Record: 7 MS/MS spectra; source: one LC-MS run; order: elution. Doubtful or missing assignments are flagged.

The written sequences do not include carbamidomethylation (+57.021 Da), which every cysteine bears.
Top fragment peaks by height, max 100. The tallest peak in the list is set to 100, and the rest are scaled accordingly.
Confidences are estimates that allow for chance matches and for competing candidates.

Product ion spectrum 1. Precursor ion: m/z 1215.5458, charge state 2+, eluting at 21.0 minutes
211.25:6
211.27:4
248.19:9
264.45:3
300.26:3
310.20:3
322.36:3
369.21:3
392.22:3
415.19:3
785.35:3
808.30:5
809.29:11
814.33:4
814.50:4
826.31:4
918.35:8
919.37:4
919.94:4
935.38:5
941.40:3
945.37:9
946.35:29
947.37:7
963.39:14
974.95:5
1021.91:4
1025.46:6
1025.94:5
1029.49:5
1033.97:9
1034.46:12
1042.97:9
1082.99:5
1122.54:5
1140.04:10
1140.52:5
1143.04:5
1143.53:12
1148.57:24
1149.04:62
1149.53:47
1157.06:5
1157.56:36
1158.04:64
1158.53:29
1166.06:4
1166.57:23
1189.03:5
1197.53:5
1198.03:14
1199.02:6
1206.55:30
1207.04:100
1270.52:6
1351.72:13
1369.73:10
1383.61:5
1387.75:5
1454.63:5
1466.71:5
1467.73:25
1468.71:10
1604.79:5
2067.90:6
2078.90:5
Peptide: QESCSPHHPQVLAQQGSGSS(+79.97)PK(+4.03) - 75% / QESCSPHHPQVLAQQGS(+79.97)GSSPK(+4.03) - 5% / QESCSPHHPQVLAQQGSGS(+79.97)SPK(+4.03) - 5%
The doubt is over which residue is modified.
Observed mass: 2429.077 Da
Peak labels (best match):
248.19 y2
415.19 y3
808.30 b7-H2O
809.29 b7-NH3
814.33 y8-NH3
826.31 b7
919.94 y17^2+
935.38 a8
941.40 y9-H2O
945.37 b8-H2O
946.35 b8-NH3
963.39 b8
1034.46 y19-H2O^2+
1042.97 b20-H3PO4^2+
1143.53 y11
1166.57 p-H3PO4^2+
1206.55 p-H2O^2+
1207.04 p-NH3^2+
1270.52 b11-NH3
1369.73 y14-H3PO4
1383.61 b12-NH3
1454.63 b13-NH3
1467.73 y14
1604.79 y15
2067.90 y19-H2O

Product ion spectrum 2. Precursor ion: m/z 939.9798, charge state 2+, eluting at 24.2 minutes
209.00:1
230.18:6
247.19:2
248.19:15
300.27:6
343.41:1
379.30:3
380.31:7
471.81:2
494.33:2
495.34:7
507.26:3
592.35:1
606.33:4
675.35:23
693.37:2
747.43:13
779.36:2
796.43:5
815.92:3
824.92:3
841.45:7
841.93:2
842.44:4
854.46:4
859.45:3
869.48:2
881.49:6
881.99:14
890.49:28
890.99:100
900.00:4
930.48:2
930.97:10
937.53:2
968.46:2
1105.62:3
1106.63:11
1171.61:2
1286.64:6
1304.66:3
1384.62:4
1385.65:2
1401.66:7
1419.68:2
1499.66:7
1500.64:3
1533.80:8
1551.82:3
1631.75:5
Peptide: TADGR(+6.02)VS(+79.97)PAGGTLDDK(+4.03)PK(+4.03) - 95%
Calculated monoisotopic mass: 1877.9431 Da
Observed mass: 1877.945 Da
Residues whose order the peaks leave open: T1-D3, G4-R5, P8-D14, P17-K18
Peak labels:
230.18 y2-H2O
248.19 y2
380.31 y3
495.34 y4
507.26 b5
592.35 y5-H2O
606.33 b6
675.35 b7-H3PO4
747.43 y15-H3PO4^2+
796.43 y15^2+
815.92 b17-H3PO4^2+
890.99 p-H3PO4^2+
930.97 p-H2O^2+
1106.63 y11
1171.61 b13-H3PO4
1286.64 b14-H3PO4
1384.62 b14
1401.66 b15-H3PO4
1499.66 b15
1533.80 b16-H3PO4
1631.75 b16

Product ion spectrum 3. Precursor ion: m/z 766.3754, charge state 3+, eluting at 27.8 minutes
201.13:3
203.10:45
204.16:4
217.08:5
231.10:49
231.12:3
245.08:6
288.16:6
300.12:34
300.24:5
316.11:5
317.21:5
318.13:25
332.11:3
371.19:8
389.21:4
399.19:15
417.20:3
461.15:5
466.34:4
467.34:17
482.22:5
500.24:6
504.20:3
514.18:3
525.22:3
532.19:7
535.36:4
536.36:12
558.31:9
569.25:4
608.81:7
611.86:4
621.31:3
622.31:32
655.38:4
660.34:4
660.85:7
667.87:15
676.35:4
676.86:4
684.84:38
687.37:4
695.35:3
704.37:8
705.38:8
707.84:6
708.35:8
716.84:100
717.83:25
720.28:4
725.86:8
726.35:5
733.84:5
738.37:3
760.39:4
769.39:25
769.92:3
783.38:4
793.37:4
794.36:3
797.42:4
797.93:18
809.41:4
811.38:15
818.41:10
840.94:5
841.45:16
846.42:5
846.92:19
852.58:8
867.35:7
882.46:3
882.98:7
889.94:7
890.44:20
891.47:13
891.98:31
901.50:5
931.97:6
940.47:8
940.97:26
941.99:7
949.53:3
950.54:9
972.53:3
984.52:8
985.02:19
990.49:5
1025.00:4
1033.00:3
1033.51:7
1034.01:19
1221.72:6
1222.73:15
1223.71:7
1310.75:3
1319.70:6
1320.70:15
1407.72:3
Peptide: TESVTSGPMSPEGSPSK(+4.03)S(+79.97)PSK(+4.03)K(+4.03) - 95%
Calculated monoisotopic mass: 2296.1047 Da
Observed mass: 2296.104 Da
Residues whose order the peaks leave open: T1-E2, P8-M9, P11-S14, P15-S18, P19-K22
Peak labels:
203.10 a2
217.08 ES internal
231.10 b2
288.16 SVT internal
300.12 b3-H2O
317.21 PSK(+4.03) internal
318.13 b3
399.19 b4-H2O
417.20 b4
467.34 y4
500.24 b5-H2O
536.36 y5-H3PO4
611.86 y12-H3PO4^2+
655.38 y13-H3PO4^2+
660.85 y12^2+
704.37 y13^2+
797.93 y16-H3PO4^2+
809.41 y15-H2O^2+
818.41 y15^2+
841.45 y17-H3PO4^2+
846.92 y16^2+
852.58 y8-H3PO4
890.44 y17^2+
891.98 y18-H3PO4^2+
931.97 y18-H2O^2+
940.97 y18^2+
950.54 y8
985.02 y20-H3PO4^2+
990.49 y19^2+
1025.00 b21-H3PO4^2+
1034.01 y20^2+
1222.73 y12-H3PO4
1320.70 y12
1407.72 y13

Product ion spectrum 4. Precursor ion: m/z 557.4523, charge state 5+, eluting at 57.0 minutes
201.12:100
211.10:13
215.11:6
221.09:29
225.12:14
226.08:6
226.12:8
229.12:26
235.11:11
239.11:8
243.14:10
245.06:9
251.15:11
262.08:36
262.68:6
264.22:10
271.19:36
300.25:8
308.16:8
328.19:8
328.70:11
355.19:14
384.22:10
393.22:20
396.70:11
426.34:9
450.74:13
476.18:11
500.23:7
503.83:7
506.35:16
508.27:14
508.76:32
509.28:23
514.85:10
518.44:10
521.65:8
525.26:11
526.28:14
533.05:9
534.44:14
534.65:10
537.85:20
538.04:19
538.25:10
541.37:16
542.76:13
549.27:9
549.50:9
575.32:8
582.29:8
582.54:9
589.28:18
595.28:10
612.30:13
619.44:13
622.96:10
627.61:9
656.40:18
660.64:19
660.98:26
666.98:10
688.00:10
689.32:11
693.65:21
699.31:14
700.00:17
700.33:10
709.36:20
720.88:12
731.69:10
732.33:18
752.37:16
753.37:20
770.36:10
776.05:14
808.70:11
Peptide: NM(+15.99)VDLVNTHHLHS(+79.97)SSDDEDDR(+6.02)LK(+4.03) - 40% / NM(+15.99)VDLVNTHHLHSSS(+79.97)DDEDDR(+6.02)LK(+4.03) - 30% / NM(+15.99)VDLVNT(+79.97)HHLHSSSDDEDDR(+6.02)LK(+4.03) - 15% / NM(+15.99)VDLVNTHHLHSS(+79.97)SDDEDDR(+6.02)LK(+4.03) - 10%
The doubt is over which residue is modified.
Observed mass: 2782.225 Da
Peak labels (best match):
245.06 b2-NH3
262.08 b2
262.68 y4-NH3^2+
264.22 y2
271.19 y4^2+
328.19 VDL internal
328.70 y5^2+
384.22 y6-H2O^2+
393.22 y6^2+
426.34 y3
450.74 y7^2+
476.18 b4
534.65 y22^5+
541.37 y4
542.76 y9-H2O^2+
589.28 b10^2+
595.28 y10^2+
627.61 y15^3+
656.40 y5
699.31 y17^3+
732.33 y18^3+

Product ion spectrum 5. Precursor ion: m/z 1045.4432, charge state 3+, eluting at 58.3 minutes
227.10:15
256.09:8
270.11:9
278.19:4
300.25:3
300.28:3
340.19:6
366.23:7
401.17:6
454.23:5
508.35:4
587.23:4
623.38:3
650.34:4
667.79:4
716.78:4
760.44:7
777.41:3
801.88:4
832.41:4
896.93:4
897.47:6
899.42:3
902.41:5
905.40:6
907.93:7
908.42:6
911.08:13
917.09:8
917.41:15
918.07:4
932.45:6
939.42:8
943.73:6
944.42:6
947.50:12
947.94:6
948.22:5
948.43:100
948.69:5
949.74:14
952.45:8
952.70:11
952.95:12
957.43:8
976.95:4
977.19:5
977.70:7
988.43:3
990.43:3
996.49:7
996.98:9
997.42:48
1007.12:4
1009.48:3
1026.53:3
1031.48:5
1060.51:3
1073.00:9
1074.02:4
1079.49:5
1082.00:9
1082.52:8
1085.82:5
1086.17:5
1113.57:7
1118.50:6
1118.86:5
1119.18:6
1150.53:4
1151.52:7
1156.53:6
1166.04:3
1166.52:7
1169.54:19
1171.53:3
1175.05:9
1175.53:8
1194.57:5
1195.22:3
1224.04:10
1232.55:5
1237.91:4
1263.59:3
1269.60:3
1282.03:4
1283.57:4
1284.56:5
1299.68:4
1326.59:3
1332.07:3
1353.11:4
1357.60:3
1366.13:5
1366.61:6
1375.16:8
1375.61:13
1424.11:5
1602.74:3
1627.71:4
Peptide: GTEPSTDGETS(+79.97)EAESNYSVSEHHDTILR(+6.02) - 90% / GTEPSTDGET(+79.97)SEAESNYSVSEHHDTILR(+6.02) - 5%
The doubt is over which residue is modified.
Calculated monoisotopic mass: 3133.3093 Da
Observed mass: 3133.308 Da
Residues whose order the peaks leave open: G1-E3, T6-D7, G8-S11, S15-Y17, S18-V19, E21-H22, T25-R28
Peak labels (best match):
270.11 b3-H2O
508.35 y4
623.38 y5
650.34 y11^2+
760.44 y6
832.41 y14^2+
896.93 y15^2+
932.45 y16^2+
949.74 y25^3+
996.98 y17^2+
1026.53 y8
1031.48 y18-H3PO4^2+
1082.00 y19-H3PO4^2+
1113.57 y9
1175.05 y21-H3PO4^2+
1224.04 y21^2+
1232.55 y22-H3PO4^2+
1299.68 y11
1326.59 y24-H3PO4^2+
1332.07 y23^2+
1375.61 y24^2+
1424.11 y25^2+

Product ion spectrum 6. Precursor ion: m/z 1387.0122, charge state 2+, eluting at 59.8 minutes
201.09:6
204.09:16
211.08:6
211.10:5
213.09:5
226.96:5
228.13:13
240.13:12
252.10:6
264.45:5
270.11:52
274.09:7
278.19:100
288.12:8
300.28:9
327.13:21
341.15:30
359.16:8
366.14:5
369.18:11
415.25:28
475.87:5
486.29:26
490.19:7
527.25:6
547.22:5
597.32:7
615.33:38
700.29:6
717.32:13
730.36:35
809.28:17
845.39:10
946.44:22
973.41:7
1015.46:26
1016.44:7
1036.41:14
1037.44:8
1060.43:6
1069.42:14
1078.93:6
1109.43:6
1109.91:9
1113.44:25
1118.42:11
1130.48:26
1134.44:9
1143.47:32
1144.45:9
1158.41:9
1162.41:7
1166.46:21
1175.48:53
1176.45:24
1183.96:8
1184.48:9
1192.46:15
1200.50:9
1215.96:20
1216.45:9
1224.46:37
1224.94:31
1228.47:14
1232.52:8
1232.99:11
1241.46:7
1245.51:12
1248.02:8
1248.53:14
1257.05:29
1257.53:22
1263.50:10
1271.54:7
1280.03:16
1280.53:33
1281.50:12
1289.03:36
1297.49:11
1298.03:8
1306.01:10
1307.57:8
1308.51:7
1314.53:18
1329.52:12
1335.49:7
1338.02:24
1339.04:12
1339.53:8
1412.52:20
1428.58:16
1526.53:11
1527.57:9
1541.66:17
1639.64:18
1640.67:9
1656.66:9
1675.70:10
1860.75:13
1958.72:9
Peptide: INPDNYGM(+15.99)DLNS(+79.97)DDS(+79.97)TDDEAHPR(+6.02) - 95%
Calculated monoisotopic mass: 2771.9991 Da
Observed mass: 2772.010 Da
Residues whose order the peaks leave open: I1-N2, P3-Y6, G7-D9, L10-D13, P22-R23
Peak labels:
228.13 b2
278.19 y2
327.13 NPD internal
415.25 y3
486.29 y4
490.19 PDNY internal
547.22 PDNYG internal
597.32 y5-H2O
615.33 y5
700.29 b6-NH3
717.32 b6
730.36 y6
845.39 y7
946.44 y8
1015.46 y9-H3PO4
1036.41 b9
1113.44 y9
1118.42 y19-H3PO4^2+
1130.48 y10-H3PO4
1158.41 y19-H2O^2+
1224.46 y21-H3PO4^2+
1228.47 y10
1245.51 b11-H2O
1338.02 p-H3PO4^2+
1412.52 b12-H2O
1526.53 y13-H3PO4
1527.57 b13-H2O
1639.64 y14-H3PO4
1958.72 y17-H3PO4

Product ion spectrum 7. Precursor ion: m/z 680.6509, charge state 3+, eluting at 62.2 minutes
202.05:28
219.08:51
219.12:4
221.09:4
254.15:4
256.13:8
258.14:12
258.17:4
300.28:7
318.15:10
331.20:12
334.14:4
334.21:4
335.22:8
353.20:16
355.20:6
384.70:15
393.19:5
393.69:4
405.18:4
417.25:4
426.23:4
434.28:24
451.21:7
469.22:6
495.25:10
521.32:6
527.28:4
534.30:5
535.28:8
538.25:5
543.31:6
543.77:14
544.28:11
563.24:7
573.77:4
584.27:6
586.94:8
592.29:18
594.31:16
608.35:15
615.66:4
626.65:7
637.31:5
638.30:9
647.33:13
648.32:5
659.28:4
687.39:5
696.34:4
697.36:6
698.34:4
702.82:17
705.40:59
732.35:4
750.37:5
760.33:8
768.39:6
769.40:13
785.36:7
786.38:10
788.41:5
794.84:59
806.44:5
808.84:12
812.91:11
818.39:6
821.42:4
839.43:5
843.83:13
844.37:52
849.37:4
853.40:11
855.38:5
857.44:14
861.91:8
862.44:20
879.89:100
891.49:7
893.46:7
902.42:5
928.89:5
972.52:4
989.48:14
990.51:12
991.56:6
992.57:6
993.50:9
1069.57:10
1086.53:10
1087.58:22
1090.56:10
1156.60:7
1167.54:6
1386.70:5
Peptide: AM(+15.99)VSPFHS(+79.97)PPSTPSSPGVR(+6.02) - 80% / AM(+15.99)VSPFHSPPS(+79.97)TPSSPGVR(+6.02) - 15% / AM(+15.99)VSPFHSPPST(+79.97)PSSPGVR(+6.02) - 5%
The doubt is over which residue is modified.
Observed mass: 2038.931 Da
Peak labels (best match):
219.08 b2
254.15 b3-CH4SO
318.15 b3
334.14 M(+15.99)VS internal
353.20 y7^2+
405.18 b4
417.25 y4-NH3
434.28 y4
469.22 SPFH internal
521.32 y5
535.28 y11-H2O^2+
608.35 y6
647.33 y13-H3PO4^2+
659.28 b12-H2O^2+
687.39 y7-H2O
696.34 y13^2+
705.40 y7
760.33 b14^2+
769.40 y15-H3PO4^2+
794.84 b15-H2O^2+
806.44 y8
812.91 y16-H3PO4^2+
818.39 y15^2+
855.38 b8-H3PO4
861.91 y16^2+
862.44 y17-H3PO4^2+
902.42 y17-H2O^2+
972.52 y10-H2O
1069.57 y11-H2O
1087.58 y11
1156.60 y12-H3PO4

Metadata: This one is from Homo sapiens. SDS/TCEP lysis, SP3 digestion with Lys-C/trypsin, TiO2 then Fe-NTA phosphopeptide enrichment, high-pH C18 fractionation into 12 concatenated fractions; SILAC (light/medium/heavy) analysed on Q Exactive HF-X. Experimental condition: strain: Jurkat (CD22BBz CAR clone) co-incubated with NALM6; material: cells; time: 15 min co-incubation; extract: phosphopeptides (TiO2 and Fe-NTA enrichment); fraction: high pH fraction 5. Digestion was done with trypsin. Acquired on Q Exactive HF-X with HCD.